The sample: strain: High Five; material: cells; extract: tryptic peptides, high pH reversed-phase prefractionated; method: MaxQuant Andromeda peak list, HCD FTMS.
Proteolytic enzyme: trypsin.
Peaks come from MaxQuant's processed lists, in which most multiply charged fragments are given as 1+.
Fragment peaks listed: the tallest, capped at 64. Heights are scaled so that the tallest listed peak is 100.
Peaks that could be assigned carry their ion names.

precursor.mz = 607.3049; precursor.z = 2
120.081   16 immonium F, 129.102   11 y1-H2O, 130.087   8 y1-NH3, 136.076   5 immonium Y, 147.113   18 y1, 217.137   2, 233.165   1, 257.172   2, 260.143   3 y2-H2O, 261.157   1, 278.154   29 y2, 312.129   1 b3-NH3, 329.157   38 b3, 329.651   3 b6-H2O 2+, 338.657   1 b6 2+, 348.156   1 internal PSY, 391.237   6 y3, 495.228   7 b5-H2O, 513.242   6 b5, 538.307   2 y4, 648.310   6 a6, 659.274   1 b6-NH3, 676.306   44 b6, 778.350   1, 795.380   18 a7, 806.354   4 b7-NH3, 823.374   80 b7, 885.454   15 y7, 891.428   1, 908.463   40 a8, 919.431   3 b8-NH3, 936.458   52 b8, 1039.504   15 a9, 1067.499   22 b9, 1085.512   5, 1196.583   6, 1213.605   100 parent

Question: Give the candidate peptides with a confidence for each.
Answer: RGDPSYFIMK (prob. 0.99)